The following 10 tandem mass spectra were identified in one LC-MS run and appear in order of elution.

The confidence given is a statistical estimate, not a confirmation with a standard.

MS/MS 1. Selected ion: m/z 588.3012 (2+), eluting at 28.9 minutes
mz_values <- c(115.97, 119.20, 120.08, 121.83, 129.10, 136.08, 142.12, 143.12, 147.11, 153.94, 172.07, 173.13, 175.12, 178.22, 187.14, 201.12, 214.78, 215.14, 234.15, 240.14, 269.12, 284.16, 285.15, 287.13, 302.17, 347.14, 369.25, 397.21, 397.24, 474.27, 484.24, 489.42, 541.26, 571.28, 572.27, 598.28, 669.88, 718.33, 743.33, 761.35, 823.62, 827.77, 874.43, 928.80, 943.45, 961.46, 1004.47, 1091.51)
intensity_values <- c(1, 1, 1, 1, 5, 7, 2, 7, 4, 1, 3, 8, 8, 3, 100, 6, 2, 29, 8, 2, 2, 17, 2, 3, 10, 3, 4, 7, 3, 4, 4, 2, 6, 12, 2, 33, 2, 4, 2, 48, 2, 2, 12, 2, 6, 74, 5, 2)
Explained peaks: y1 = 147.11; y2 = 234.15; y3 = 397.21; y4 = 484.24; y5 = 541.26; y6 = 598.28; y7 = 761.35; y8 = 874.43; y9 = 961.46; b2 = 215.14; b3 = 302.17; y1-H2O = 129.10; y7-H2O = 743.33; y9-H2O = 943.45; b3-H2O = 284.16; b4-H2O = 397.24; a2 = 187.14; int(LS-CO) = 173.13; int(LS) = 201.12; immonium Y = 136.08
Suggested sequence: TLSLYGGSYSK
Confidence: 0.99
Other candidates: none found
Calculated monoisotopic mass: 1174.5870 Da | Explained intensity: 82% | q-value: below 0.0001 | Residues the ladder does not order: T1-L2

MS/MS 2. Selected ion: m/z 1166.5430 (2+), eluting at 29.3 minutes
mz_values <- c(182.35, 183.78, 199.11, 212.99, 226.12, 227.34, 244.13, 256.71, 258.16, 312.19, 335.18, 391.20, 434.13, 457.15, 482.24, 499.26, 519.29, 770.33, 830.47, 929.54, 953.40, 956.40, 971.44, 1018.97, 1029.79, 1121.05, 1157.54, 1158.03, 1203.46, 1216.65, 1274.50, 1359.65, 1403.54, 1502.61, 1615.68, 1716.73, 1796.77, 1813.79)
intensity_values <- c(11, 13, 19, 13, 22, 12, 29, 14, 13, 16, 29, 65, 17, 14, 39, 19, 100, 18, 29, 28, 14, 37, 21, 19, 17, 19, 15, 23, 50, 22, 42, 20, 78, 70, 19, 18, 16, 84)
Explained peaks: y3 = 335.18; y4 = 482.24; y6 = 770.33; y8 = 956.40; y10 = 1203.46; y11 = 1274.50; y12 = 1403.54; y13 = 1502.61; y14 = 1615.68; y15 = 1716.73; y16 = 1813.79; y17^2+ = 971.44; b3 = 391.20; b4 = 519.29; b7 = 830.47; b8 = 929.54; b11 = 1216.65; y16-NH3 = 1796.77; b2-H2O = 258.16; b12-NH3 = 1359.65; b18-H2O^2+ = 1018.97; precursor-H2O^2+ = 1157.54; precursor-NH3^2+ = 1158.03; int(PT) = 199.11; int(DK) = 244.13; int(PTI) = 312.19; int(SC[Carbamidomethyl]GE) = 434.13
Suggested sequence: KFDKPTIVEASC[Carbamidomethyl]GEC[Carbamidomethyl]QFGMK
Confidence: 0.99
Other candidates: none found
Calculated monoisotopic mass: 2331.0698 Da | Explained intensity: 85% | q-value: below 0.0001 | Residues the ladder does not order: K1-D3, G13-E14, C15-Q16, G18-K20

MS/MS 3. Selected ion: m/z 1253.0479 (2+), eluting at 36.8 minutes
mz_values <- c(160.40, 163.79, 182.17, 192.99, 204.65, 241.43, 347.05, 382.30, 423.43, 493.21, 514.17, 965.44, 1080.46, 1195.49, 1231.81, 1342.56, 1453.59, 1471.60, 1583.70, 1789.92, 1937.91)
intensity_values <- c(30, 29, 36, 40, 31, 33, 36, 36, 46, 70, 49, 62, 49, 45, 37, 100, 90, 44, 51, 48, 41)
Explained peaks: y4 = 493.21; y9 = 965.44; y10 = 1080.46; y11 = 1195.49; y12 = 1342.56; y14 = 1583.70; y13-NH3 = 1453.59; y18-H2O = 1937.91
Suggested sequence: SC[Carbamidomethyl]GGTSSTLALQFDDSGNTLDC[Carbamidomethyl]AK
Confidence: 0.90
Other candidates: none found
Calculated monoisotopic mass: 2504.0795 Da | Explained intensity: 51% | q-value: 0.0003 | Residues the ladder does not order: S1-A10, L11-Q12, S16-L20, D21-K24

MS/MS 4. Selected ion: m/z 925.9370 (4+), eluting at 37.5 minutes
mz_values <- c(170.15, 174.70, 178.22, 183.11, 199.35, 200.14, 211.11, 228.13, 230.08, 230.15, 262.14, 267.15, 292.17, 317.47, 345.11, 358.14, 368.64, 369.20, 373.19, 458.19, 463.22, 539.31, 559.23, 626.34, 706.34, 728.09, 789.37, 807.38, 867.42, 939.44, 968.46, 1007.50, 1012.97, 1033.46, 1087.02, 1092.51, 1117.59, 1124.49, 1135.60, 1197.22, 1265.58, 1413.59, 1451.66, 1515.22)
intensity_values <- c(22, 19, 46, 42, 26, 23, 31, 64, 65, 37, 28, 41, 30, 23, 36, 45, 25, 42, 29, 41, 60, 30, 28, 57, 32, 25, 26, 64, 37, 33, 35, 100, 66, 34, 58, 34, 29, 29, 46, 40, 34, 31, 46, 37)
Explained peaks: y2 = 262.14; y4 = 463.22; y6 = 706.34; y7 = 807.38; y9 = 1007.50; y10 = 1135.60; y16^2+ = 939.44; y17^2+ = 1012.97; y25^2+ = 1515.22; b2 = 228.13; b4 = 458.19; y7-H2O = 789.37; y10-H2O = 1117.59; b2-NH3 = 211.11; a2 = 200.14; int(NDD) = 345.11; int(QND) = 358.14; int(PFQ) = 373.19
Suggested sequence: LNDDLTKPFQNDQFFFSSEEYKTVTKDSNDK
Confidence: 0.90
Other candidates: none found
Calculated monoisotopic mass: 3699.7217 Da | Explained intensity: 46% | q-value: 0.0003 | Residues the ladder does not order: L1-N2, L5-T6, K7-F14, F16-Y21, T23-V24, K26-D27, S28-N29, D30-K31

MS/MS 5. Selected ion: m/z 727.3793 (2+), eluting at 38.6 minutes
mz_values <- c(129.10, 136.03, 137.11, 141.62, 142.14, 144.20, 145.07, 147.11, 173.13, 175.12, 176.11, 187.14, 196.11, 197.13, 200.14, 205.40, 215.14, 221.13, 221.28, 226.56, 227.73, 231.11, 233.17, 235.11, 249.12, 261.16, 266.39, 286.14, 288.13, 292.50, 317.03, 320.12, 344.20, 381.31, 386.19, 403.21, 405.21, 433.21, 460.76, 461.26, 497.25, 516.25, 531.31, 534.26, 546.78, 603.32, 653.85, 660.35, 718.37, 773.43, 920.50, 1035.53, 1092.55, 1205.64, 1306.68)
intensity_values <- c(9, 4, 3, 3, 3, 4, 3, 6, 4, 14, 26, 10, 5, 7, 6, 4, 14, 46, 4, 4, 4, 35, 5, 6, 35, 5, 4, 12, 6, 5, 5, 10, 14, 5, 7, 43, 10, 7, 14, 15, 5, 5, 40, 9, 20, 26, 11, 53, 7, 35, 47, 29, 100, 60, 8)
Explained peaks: y1 = 175.12; y3 = 403.21; y4 = 531.31; y5 = 660.35; y6 = 773.43; y7 = 920.50; y7^2+ = 460.76; y8 = 1035.53; y9 = 1092.55; y9^2+ = 546.78; y10 = 1205.64; y10^2+ = 603.32; y11 = 1306.68; y11^2+ = 653.85; b2 = 249.12; b5 = 534.26; y3-NH3 = 386.19; b2-H2O = 231.11; b3-H2O = 344.20; b5-H2O = 516.25; a2 = 221.13; precursor-H2O^2+ = 718.37; int(TL-CO) = 187.14; int(TL-H2O) = 197.13; int(TL) = 215.14; int(FI-CO) = 233.17; int(FI) = 261.16; int(LGD) = 286.14; int(GDF) = 320.12; int(LGDF) = 433.21; y7^2+ isotope = 461.26
Suggested sequence: FTLGDFIEKPMR
Confidence: 0.99
Other candidates: none found
Calculated monoisotopic mass: 1452.7435 Da | Explained intensity: 84% | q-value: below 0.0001 | Residues the ladder does not order: P10-M11

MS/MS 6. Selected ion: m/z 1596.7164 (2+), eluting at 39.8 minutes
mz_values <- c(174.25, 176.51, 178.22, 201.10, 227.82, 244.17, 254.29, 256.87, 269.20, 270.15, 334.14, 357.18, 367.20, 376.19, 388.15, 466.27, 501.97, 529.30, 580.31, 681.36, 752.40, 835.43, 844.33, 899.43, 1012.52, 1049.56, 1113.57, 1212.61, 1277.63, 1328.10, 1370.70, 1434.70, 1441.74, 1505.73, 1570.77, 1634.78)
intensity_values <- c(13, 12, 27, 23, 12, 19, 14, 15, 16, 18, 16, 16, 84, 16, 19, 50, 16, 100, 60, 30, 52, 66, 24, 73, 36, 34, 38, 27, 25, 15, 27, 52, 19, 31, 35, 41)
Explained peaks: y3 = 367.20; y4 = 466.27; y5 = 580.31; y6 = 681.36; y7 = 752.40; y8 = 899.43; y9 = 1012.52; y10 = 1113.57; y13 = 1434.70; y14 = 1505.73; y15 = 1634.78; y8-CH4SO = 835.43; y10-CH4SO = 1049.56; y13-CH4SO = 1370.70; y14-CH4SO = 1441.74; y15-CH4SO = 1570.77; b3-H2O = 270.15; b9-NH3 = 844.33; int(VEAG) = 357.18
Suggested sequence: STVTDENGGYSFSNVEAGTYTIM[Oxidation]ATNVGYK
Confidence: 0.90
Other candidates: none found
Calculated monoisotopic mass: 3191.4241 Da | Explained intensity: 67% | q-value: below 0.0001 | Residues the ladder does not order: S1-V15, G18-Y20, G28-K30

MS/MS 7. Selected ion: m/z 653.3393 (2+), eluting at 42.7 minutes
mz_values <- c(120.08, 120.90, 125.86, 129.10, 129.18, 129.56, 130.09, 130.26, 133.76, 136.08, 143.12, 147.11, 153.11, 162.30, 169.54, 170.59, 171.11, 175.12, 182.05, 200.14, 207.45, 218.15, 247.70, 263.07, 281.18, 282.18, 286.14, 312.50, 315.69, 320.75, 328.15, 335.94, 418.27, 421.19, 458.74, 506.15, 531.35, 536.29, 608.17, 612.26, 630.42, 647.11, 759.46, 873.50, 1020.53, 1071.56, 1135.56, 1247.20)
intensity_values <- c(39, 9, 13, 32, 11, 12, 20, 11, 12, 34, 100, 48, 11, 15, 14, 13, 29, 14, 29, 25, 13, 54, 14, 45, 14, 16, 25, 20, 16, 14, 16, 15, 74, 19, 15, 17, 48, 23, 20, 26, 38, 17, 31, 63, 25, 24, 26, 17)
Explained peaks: y1 = 147.11; y2 = 218.15; y4 = 418.27; y5 = 531.35; y6 = 630.42; y7 = 759.46; y8 = 873.50; y9 = 1020.53; y10 = 1135.56; b2 = 171.11; b3 = 286.14; y1-H2O = 129.10; y1-NH3 = 130.09; y2-H2O = 200.14; y10-CH4SO = 1071.56; b6-CH4SO = 612.26; a2 = 143.12; int(DM[Oxidation]) = 263.07; int(DM[Oxidation]NE) = 506.15
Suggested sequence: GLDM[Oxidation]NEVLSLAK
Confidence: 0.99
Other candidates: none found
Calculated monoisotopic mass: 1304.6646 Da | Explained intensity: 61% | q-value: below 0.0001 | Residues the ladder does not order: G1-L2, S9-L10

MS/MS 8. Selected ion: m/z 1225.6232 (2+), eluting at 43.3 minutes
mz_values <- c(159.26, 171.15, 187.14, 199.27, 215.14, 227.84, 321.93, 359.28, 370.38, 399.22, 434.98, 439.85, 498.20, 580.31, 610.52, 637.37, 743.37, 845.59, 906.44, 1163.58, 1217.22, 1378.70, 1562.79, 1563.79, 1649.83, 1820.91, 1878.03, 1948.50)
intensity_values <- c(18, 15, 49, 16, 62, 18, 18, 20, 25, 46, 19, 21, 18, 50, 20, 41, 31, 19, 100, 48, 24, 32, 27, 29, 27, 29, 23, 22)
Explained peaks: y5 = 580.31; y6 = 743.37; y7 = 906.44; y10 = 1163.58; y14 = 1562.79; y15 = 1649.83; b2 = 215.14; b4-H2O = 399.22; a2 = 187.14; y14 isotope = 1563.79
Suggested sequence: TITTVDGLSGQTISAVYYSQAFK
Confidence: 0.90
Other candidates: none found
Calculated monoisotopic mass: 2449.2377 Da | Explained intensity: 54% | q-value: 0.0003 | Residues the ladder does not order: T1-I2, T3-L8, G10-I13, S14-V16, S19-K23

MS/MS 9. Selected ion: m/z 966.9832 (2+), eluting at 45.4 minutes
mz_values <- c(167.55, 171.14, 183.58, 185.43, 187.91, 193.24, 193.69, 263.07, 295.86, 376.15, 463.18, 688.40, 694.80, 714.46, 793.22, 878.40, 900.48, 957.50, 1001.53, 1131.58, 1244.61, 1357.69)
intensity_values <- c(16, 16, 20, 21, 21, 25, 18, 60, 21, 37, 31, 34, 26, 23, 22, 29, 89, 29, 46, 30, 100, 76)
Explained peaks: y6 = 688.40; y8 = 900.48; y9 = 1001.53; y11 = 1244.61; y12 = 1357.69; b4 = 463.18; int(M[Oxidation]D) = 263.07; int(LM[Oxidation]D) = 376.15
Suggested sequence: SLM[Oxidation]DLINETPDEILGTR
Confidence: 0.90
Other candidates: none found
Calculated monoisotopic mass: 1931.9510 Da | Explained intensity: 60% | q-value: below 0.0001 | Residues the ladder does not order: S1-D4, N7-E8, P10-D11, E12-R17

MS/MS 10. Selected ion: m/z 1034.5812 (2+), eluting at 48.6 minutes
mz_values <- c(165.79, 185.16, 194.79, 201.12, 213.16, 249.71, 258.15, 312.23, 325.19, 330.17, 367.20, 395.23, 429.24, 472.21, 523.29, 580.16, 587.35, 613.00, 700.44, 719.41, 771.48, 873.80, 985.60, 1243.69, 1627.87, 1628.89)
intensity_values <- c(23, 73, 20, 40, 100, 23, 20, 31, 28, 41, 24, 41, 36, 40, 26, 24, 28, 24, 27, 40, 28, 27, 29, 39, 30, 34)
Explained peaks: y5 = 587.35; y6 = 700.44; y7 = 771.48; y9 = 985.60; y11 = 1243.69; y15 = 1627.87; b2 = 213.16; b3 = 312.23; a2 = 185.16
Suggested sequence: VIVEPTSVEETIAILNNVK
Confidence: 0.90
Other candidates: none found
Calculated monoisotopic mass: 2067.1463 Da | Explained intensity: 43% | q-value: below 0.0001 | Residues the ladder does not order: V1-I2, P5-V8, T11-I12, L15-K19

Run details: The sample was taken from Flavobacterium johnsoniae UW101. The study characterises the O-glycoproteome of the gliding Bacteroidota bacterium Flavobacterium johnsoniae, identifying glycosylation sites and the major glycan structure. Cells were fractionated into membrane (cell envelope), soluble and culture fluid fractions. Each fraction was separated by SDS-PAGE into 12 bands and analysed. Cells fractionated into membrane, soluble and culture fluid; SDS-PAGE, 12 gel bands excised, in-gel trypsin digestion; label-free LC-MS/MS on Orbitrap Fusion Lumos. Experimental condition: strain: UW101; extract: SDS-PAGE gel bands, trypsin digest. The digestion used trypsin. Analysis was carried out on Orbitrap Fusion Lumos.